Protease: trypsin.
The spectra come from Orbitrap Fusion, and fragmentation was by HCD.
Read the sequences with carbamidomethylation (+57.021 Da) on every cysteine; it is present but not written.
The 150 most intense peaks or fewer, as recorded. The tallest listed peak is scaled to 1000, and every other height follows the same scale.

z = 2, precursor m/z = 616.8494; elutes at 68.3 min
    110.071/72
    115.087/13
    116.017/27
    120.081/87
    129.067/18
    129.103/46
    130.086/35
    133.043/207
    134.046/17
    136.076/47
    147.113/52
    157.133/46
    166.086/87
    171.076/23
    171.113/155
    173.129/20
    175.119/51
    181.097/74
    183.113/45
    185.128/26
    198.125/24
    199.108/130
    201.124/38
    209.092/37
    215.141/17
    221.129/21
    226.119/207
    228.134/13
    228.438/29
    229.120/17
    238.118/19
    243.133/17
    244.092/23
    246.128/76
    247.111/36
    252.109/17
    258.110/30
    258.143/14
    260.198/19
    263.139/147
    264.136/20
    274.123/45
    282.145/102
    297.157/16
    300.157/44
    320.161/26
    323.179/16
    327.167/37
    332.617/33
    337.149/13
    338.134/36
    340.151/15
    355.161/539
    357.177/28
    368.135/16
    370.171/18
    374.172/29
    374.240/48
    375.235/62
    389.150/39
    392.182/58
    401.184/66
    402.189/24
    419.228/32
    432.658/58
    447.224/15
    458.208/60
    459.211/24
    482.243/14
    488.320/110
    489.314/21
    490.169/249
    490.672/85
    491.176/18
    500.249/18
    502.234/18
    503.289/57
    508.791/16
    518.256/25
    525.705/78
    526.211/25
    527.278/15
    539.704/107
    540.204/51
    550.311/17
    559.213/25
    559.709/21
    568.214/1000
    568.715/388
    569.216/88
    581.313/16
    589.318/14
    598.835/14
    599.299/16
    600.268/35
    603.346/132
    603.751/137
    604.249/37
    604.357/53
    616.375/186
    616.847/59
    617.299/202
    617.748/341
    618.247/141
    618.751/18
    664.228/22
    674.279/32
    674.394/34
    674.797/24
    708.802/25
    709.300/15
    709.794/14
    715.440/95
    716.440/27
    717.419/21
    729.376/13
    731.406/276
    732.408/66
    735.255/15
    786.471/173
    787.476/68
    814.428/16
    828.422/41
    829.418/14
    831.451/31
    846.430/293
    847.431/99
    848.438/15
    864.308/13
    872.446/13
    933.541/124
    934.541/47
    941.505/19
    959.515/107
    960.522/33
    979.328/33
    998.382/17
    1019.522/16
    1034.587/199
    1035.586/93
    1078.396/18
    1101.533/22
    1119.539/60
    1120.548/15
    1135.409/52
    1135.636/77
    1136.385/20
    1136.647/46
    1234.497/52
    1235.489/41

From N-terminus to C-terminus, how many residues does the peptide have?
Its length is 11 residues.

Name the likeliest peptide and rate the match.
PTTFAVIENLK
Probability: 99%

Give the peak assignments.
147.113: y1, 260.198: y2, 374.240: y3, 503.289: y4, 715.440: y6, 786.471: y7, 933.541: y8, 1034.587: y9, 1135.636: y10, 199.108: b2, 300.157: b3, 447.224: b4, 518.256: b5, 129.103: y1-H2O, 130.086: y1-NH3, 508.791: y9-H2O^2, 181.097: b2-H2O, 282.145: b3-H2O, 500.249: b5-H2O, 171.113: a2, 419.228: a4, 616.847: precursor^2, 320.161: internal TFA, 357.177: internal IEN, 120.081: immonium F, 716.440: y6 isotope, 787.476: y7 isotope, 934.541: y8 isotope, 1035.586: y9 isotope, 1136.647: y10 isotope